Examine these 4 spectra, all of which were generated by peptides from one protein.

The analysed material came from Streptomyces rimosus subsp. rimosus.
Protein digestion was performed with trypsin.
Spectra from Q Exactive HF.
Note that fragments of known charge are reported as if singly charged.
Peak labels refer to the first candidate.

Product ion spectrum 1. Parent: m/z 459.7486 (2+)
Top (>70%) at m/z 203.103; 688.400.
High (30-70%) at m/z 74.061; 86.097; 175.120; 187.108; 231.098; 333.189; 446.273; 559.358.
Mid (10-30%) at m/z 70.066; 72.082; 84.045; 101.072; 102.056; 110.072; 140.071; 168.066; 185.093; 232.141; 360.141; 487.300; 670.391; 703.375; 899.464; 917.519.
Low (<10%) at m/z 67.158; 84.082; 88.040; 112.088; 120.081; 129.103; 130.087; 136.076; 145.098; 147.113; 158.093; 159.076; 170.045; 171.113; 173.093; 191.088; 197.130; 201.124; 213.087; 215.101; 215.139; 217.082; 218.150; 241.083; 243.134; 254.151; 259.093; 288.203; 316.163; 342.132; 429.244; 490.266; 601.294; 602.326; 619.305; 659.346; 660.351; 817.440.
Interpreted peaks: [(74.061, "a(1)"), (84.045, "immonium E-H2O"), (86.097, "immonium L/I"), (102.056, "immonium E"), (112.088, "immonium R-NH3"), (158.093, "y(1)-NH3"), (159.076, "int. TG"), (175.120, "y(1)"), (197.130, "int. LT-H2O"), (203.103, "a(2)"), (213.087, "b(2)-H2O"), (215.139, "int. LT"), (231.098, "b(2)"), (232.141, "y(2)"), (241.083, "int. EE-H2O"), (243.134, "int. EL"), (259.093, "int. EE"), (316.163, "y(3)-NH3"), (333.189, "y(3)"), (342.132, "b(3)-H2O"), (360.141, "b(3)"), (429.244, "y(4)-NH3"), (446.273, "y(4)"), (559.358, "y(5)"), (670.391, "y(6)-H2O"), (688.400, "y(6)"), (817.440, "y(7)")]
Proposed sequence: TEELLTGR
ID confidence: confident

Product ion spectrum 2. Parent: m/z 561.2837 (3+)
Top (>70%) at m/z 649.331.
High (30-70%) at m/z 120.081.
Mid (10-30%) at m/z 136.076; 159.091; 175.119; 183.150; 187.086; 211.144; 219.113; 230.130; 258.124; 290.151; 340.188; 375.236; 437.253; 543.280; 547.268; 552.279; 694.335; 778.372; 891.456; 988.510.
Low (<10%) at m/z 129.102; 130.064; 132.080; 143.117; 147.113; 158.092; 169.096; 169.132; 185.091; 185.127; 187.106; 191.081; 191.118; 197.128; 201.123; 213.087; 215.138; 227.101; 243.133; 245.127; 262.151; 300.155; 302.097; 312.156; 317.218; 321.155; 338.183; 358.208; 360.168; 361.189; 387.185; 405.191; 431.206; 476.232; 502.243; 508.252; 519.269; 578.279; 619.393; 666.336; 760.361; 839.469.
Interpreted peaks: [(120.081, "immonium F"), (136.076, "immonium Y"), (158.092, "y(1)-NH3"), (159.091, "immonium W"), (175.119, "y(1)"), (183.150, "int. PL-CO"), (185.091, "int. PD-CO"), (191.118, "int. FA-CO"), (211.144, "int. PL"), (213.087, "int. PD"), (215.138, "int. LE-CO"), (219.113, "int. FA"), (227.101, "int. EP"), (230.130, "a(2)"), (243.133, "int. LE"), (245.127, "int. FP"), (258.124, "b(2)"), (290.151, "int. FAA"), (312.156, "int. PDV"), (321.155, "y(2)-NH3"), (338.183, "y(2)"), (340.188, "int. PLE"), (387.185, "b(3)-H2O"), (405.191, "b(3)"), (437.253, "y(3)"), (476.232, "b(4)"), (519.269, "a(5)"), (547.268, "b(5)"), (552.279, "y(4)"), (649.331, "y(5)"), (666.336, "a(6)"), (694.335, "b(6)"), (760.361, "y(6)-H2O"), (778.372, "y(6)"), (891.456, "y(7)"), (988.510, "y(8)")]
Proposed sequence: AWFAAFPLEPDVYR
ID confidence: confident

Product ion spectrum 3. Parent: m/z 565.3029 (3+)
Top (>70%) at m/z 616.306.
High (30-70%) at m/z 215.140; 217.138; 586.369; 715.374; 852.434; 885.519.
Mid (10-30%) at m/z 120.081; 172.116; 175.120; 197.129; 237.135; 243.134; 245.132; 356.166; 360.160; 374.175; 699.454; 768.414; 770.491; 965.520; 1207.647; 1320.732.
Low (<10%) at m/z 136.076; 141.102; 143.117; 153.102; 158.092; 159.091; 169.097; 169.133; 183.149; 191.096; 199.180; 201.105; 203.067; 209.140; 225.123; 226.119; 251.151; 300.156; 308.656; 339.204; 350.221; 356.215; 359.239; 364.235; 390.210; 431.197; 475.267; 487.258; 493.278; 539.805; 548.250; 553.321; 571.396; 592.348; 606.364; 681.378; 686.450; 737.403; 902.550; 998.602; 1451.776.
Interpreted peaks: [(158.092, "y(1)-NH3"), (169.133, "int. VP-CO"), (175.120, "y(1)"), (197.129, "int. VP"), (209.140, "int. HV-CO"), (215.140, "a(2)"), (217.138, "int. LM-CO"), (225.123, "b(2)-H2O"), (237.135, "int. HV"), (243.134, "b(2)"), (245.132, "int. LM"), (251.151, "int. LH"), (308.656, "y(5)^2+"), (350.221, "int. LHV"), (356.166, "b(3)-H2O"), (364.235, "int. LLH"), (374.175, "b(3)"), (390.210, "y(3)"), (487.258, "b(4)"), (493.278, "int. ELLH"), (539.805, "b(9)^2+"), (616.306, "b(5)"), (715.374, "y(6)"), (852.434, "y(7)"), (965.520, "y(8)"), (1207.647, "y(10)"), (1320.732, "y(11)"), (1451.776, "y(12)")]
Proposed sequence: ELMIELLHVPETNR
ID confidence: confident

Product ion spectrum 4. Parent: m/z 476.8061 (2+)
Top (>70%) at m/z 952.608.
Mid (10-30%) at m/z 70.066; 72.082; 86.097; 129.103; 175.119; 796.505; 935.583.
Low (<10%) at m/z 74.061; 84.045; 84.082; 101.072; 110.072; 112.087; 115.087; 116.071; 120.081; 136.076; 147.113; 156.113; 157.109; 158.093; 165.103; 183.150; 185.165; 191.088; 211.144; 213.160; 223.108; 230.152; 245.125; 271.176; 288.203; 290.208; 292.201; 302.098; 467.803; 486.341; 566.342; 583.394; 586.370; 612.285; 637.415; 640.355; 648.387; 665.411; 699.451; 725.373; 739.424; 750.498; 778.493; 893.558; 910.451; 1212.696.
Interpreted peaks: [(70.066, "immonium P"), (72.082, "immonium V"), (86.097, "immonium L/I"), (112.087, "immonium R-NH3"), (157.109, "y(1)-H2O"), (158.093, "y(1)-NH3"), (175.119, "y(1)"), (271.176, "y(2)-NH3"), (288.203, "y(2)"), (467.803, "prec-H2O^2+"), (566.342, "b(6)"), (586.370, "y(6)"), (637.415, "a(7)"), (648.387, "b(7)-NH3"), (665.411, "b(7)"), (699.451, "y(7)"), (750.498, "a(8)"), (778.493, "b(8)"), (796.505, "y(8)"), (952.608, "prec")]
Proposed sequence: RPIAAGVLR
ID confidence: confident

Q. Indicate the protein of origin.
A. Pentachlorophenol 4-monooxygenase (pcpB4, A0ABY3YST9).

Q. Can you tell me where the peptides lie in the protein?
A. TEELLTGR (102-109), AWFAAFPLEPDVYR (210-223), RPIAAGVLR (336-344), ELMIELLHVPETNR (364-377).

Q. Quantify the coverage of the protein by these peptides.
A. 45 of 503 amino acid residues (9%).